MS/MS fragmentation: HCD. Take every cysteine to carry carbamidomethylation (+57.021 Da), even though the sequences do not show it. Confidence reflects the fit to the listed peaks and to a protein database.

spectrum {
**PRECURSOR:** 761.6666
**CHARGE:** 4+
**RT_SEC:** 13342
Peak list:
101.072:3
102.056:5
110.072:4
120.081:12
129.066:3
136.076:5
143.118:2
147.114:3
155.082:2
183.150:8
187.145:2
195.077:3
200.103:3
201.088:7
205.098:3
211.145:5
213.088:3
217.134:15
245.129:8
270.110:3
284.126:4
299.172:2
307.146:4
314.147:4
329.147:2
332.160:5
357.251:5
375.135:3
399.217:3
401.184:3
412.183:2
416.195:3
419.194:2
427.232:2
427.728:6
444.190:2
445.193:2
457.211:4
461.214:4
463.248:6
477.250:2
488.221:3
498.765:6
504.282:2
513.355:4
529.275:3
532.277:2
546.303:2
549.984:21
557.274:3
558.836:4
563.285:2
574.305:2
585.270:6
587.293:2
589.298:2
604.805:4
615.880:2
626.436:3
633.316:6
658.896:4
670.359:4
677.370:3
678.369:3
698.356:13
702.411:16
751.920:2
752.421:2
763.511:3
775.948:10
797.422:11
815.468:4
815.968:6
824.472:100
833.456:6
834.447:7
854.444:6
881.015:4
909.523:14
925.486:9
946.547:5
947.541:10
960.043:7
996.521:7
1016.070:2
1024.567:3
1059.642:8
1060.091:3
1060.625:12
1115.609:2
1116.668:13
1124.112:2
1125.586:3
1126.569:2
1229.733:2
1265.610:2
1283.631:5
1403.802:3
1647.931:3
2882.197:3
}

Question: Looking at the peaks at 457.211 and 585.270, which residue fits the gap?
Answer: Observed difference: 128.059. Matching residue: glutamine (Q). Residue mass: 128.059.

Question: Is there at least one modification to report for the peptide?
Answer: The answer is no.

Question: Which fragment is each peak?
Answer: y1 +K 147.114, y3 +PL 357.251, y4 +R 513.355, y5 +L 626.436, y9 1059.642, y10 +G 1116.668, y10++ 558.836, y12++ +SL 658.896, y13 +S 1403.802, y13++ 702.411, y14++ +F 775.948, y15 +P 1647.931, y15++ 824.472, y15+++ 549.984, y16++ +I 881.015, y17++ +G 909.523, y18++ +T 960.043, y19++ +E 1024.567, y20++ +A 1060.091, y22++ +GA 1124.112, b2 +PI 211.145, b4 +MD 457.211, b5 +Q 585.270, b6 +L 698.356, b7 +V 797.422, b8 +G 854.444, b9 +A 925.486, b10 +A 996.521, b13 +ETG 1283.631, y15-H2O++ 815.468, y15-NH3++ 815.968, y19-NH3++ 1016.070, y22-NH3++ 1115.609, b13-H2O 1265.610, a2 183.150, a5 557.274, a6 670.359, int. GA 129.066, int. GP 155.082, int. QA 200.103, int. AE 201.088, int. PF-CO 217.134, int. PF 245.129, int. VGAA 299.172, int. GAAE 329.147, int. PFS 332.160, int. MDQ 375.135, int. PFSS 419.194, int. IMDQ 488.221, int. PFSSL 532.277, int. PFSSLG 589.298, imm Q 101.072, imm E 102.056, imm H 110.072, imm F 120.081

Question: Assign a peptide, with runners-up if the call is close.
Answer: PIMDQLVGAAETGIPFSSLGPQAHLRPLK (near certain, 99%)

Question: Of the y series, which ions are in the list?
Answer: y1, y3, y4, y5, y9, y10, y12, y13, y14, y15, y16, y17, y18, y19, y20 and y22.

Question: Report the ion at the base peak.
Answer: The signal at m/z 824.472 corresponds to y15++, namely the last 15 residues (PFSSLGPQAHLRPLK), charge 2+.

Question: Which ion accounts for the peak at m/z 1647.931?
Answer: Peak m/z 1647.931 -> y15: the last 15 residues (PFSSLGPQAHLRPLK), charge 1+.

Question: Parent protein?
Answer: T-box transcription factor TBX3 (TBX3, O15119), residues 63 to 91.